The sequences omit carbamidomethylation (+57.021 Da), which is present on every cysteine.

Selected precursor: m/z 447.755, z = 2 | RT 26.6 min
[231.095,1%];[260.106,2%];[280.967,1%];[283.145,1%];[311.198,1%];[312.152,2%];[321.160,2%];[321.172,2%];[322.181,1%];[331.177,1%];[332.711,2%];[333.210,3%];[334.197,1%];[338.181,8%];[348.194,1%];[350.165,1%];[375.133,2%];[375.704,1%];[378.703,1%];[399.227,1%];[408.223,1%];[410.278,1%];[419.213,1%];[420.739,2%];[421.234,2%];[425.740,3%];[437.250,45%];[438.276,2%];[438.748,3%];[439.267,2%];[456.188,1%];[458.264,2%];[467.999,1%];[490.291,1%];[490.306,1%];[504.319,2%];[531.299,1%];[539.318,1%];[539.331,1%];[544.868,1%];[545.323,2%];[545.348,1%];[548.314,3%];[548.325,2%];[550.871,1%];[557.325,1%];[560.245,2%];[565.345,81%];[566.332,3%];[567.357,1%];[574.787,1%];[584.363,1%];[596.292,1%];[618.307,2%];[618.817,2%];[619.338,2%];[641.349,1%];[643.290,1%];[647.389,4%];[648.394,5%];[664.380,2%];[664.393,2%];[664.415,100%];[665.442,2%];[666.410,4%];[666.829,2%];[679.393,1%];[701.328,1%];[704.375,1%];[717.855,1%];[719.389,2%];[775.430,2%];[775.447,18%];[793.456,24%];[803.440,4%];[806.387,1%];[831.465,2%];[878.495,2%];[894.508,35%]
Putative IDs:
1. TEVYALAK [80%]
Precursor neutral mass: 893.495 Da
Annotation: 565.35: y5, 664.39: y6, 332.71: y6^2, 793.46: y7, 231.10: b2, 548.31: y5-NH3, 647.39: y6-NH3, 775.43: y7-H2O, 312.15: b3-H2O, 438.75: parent-H2O^2, 894.51: parent, 348.19: internal YAL

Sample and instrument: Sample organism: Chryseobacterium nematophagum. Experimental condition: material: culture supernatant (secreted proteins); genotype: wild type; time: overnight culture; extract: TCA precipitation. Protease used: trypsin. Data were collected on timsTOF HT.